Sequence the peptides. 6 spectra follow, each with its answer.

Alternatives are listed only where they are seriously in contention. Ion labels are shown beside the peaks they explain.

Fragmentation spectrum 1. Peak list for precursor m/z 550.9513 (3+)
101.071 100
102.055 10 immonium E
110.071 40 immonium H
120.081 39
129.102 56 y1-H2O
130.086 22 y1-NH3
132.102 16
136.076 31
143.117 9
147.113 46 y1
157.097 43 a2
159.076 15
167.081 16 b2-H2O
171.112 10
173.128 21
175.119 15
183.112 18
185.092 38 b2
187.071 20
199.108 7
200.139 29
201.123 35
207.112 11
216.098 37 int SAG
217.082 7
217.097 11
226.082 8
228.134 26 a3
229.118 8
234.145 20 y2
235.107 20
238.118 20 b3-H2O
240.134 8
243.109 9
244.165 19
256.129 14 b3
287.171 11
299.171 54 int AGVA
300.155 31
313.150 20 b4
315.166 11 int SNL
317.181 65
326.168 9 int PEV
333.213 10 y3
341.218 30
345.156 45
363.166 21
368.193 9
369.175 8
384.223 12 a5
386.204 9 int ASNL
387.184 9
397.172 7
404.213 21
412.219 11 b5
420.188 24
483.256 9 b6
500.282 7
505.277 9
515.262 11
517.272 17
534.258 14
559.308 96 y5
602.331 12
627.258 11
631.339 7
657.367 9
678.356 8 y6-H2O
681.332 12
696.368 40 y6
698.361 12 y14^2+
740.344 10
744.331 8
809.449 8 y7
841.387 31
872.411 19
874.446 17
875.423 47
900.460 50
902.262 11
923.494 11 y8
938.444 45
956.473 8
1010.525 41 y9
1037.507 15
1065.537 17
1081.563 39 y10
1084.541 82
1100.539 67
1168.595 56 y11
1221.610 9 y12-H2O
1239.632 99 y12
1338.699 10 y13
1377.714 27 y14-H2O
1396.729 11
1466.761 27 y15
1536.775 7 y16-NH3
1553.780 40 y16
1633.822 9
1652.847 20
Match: PSAGVASASNLHPEVSK
Probability: 0.99
Calculated monoisotopic mass: 1649.8373 Da; Error: -3.2 ppm; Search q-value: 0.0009

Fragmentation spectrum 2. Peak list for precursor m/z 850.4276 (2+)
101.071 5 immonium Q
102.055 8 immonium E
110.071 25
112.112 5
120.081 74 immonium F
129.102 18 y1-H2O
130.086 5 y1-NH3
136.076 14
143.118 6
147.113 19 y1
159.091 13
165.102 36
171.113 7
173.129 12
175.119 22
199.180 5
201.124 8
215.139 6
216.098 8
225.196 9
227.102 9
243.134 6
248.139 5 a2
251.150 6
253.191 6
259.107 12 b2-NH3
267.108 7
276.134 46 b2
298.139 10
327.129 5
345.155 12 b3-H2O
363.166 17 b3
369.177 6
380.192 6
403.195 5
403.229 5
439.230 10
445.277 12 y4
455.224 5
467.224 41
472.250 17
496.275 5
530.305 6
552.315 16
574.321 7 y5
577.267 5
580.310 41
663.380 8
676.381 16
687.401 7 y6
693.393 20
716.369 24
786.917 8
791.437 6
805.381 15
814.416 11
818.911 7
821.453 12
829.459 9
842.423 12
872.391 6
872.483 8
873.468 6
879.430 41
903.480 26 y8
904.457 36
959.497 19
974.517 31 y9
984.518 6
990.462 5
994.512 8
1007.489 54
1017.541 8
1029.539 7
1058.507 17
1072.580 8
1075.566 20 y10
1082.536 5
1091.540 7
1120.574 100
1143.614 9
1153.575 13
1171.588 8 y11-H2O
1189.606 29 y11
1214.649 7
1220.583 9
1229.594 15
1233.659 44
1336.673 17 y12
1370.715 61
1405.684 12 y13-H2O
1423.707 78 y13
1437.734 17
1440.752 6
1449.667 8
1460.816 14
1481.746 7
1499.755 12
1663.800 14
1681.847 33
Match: FQSFNTASELENAIK as its M+1 isotope
Probability: 0.90
Calculated monoisotopic mass: 1697.8261 Da; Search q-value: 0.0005

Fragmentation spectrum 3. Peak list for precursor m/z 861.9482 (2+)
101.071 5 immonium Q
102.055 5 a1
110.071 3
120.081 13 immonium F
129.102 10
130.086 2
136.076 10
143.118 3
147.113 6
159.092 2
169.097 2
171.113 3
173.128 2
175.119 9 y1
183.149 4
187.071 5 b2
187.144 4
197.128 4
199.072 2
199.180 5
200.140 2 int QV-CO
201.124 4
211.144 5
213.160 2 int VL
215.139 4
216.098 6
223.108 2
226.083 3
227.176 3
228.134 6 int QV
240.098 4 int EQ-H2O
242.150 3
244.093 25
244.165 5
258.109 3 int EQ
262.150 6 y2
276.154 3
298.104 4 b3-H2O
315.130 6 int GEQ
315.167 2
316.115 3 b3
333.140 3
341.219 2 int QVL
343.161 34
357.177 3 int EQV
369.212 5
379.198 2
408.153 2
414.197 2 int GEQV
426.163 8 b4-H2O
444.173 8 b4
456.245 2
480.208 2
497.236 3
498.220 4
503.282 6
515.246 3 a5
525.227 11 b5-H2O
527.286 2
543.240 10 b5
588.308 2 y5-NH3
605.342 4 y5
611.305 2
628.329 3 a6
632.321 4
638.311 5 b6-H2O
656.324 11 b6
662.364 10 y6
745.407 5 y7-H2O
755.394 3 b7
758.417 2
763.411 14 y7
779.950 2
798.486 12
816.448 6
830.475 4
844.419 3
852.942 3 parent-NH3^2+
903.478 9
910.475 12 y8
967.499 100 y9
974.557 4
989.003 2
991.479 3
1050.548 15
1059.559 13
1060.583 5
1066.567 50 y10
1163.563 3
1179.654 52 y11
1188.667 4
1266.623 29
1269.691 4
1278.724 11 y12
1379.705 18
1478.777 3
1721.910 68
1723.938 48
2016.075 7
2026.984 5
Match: EGEQVLVGFTGPFVSR as its M+1 isotope
Probability: 0.99
Calculated monoisotopic mass: 1720.8784 Da; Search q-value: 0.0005

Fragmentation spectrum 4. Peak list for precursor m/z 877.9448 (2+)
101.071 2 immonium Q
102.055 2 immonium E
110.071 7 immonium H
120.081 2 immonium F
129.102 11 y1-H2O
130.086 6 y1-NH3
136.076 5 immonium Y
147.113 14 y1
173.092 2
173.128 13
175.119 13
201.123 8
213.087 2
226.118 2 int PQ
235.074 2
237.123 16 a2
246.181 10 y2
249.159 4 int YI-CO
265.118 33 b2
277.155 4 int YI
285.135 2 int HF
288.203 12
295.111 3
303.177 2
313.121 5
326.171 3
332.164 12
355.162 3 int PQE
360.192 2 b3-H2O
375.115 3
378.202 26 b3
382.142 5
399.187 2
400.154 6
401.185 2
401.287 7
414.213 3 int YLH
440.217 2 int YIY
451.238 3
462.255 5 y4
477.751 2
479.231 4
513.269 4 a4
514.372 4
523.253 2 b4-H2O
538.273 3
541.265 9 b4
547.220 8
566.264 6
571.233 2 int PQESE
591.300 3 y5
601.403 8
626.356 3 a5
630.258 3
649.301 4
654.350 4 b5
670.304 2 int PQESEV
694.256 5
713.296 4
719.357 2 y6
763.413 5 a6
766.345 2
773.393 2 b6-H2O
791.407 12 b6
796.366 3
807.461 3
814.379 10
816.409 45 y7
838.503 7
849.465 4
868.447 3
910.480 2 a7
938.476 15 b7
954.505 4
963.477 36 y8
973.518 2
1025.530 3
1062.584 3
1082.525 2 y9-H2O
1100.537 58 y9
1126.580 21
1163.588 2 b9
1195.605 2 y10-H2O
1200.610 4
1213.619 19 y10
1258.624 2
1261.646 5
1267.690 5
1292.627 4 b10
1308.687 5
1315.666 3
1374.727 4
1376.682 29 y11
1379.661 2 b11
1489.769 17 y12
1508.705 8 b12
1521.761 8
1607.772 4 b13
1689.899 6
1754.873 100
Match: TYIYLHFPQESEVK as its M+1 isotope
Probability: 0.99
Calculated monoisotopic mass: 1752.8723 Da; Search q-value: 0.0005

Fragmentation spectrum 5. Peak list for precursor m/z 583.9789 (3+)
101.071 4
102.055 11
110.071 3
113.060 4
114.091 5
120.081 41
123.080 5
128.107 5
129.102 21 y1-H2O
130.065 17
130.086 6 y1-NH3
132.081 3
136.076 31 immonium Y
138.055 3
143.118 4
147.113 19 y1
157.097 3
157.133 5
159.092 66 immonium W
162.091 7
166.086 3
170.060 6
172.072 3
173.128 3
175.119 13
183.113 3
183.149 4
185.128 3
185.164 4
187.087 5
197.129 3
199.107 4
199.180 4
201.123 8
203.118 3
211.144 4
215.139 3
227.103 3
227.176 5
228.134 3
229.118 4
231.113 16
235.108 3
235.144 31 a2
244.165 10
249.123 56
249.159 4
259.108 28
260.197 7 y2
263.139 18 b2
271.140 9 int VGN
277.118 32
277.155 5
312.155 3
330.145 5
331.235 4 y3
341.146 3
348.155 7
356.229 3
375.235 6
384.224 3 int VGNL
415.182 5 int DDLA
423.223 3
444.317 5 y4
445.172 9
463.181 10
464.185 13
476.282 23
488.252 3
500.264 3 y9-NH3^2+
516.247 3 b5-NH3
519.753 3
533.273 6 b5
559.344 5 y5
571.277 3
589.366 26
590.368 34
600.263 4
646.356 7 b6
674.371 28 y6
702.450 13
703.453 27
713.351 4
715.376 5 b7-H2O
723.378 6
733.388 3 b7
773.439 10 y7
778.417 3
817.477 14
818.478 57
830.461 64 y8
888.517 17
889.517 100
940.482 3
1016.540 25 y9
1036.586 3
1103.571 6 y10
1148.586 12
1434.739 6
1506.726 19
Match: VYVGNLSWGVDDLALK as its M+1 isotope
Probability: 0.99
Calculated monoisotopic mass: 1747.9145 Da; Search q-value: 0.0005

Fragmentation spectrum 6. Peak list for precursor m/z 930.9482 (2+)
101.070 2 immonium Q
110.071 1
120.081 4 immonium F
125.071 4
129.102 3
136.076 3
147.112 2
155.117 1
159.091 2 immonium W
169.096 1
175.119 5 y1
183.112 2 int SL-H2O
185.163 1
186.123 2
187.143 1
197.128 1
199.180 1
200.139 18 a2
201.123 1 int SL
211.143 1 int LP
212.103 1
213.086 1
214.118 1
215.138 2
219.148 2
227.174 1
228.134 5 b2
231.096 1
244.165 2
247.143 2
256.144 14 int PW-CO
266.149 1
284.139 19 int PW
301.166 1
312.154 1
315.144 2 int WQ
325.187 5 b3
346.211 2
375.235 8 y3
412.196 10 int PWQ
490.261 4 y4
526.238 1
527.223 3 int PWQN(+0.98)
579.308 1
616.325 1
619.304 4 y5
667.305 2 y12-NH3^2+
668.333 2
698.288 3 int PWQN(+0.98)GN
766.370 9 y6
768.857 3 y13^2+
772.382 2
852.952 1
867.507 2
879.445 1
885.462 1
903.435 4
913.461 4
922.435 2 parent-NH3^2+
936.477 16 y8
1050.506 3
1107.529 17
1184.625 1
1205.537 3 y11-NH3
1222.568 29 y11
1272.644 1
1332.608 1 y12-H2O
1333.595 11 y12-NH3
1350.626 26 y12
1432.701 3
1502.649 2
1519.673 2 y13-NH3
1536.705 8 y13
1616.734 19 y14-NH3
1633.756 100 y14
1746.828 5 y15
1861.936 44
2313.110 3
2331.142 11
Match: NLPWQN(+0.98)GNGLFEDSLR
Probability: 0.99
Calculated monoisotopic mass: 1859.8802 Da; Error: +0.9 ppm; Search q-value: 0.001

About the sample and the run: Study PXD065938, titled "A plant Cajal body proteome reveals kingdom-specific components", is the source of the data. Source species: Nicotiana benthamiana. The study isolates plant Cajal bodies from Nicotiana benthamiana leaves by fluorescence-activated nuclei and particle sorting of coilin-GFP-labelled particles and profiles them by label-free proteomics against nuclear input and negative-control samples. TurboID proximity labelling with Cajal body proteins as baits, against free TurboID, complements the isolated proteome. The deposited runs are search-engine peak list partitions, each pooling spectra from all samples of one experiment. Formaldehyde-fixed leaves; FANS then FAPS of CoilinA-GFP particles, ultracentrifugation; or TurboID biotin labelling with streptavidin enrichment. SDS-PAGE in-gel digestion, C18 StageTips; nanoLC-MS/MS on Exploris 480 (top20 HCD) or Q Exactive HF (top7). The proteins underwent trypsin digestion. The software merged each recognised isotope cluster into one peak at charge 1.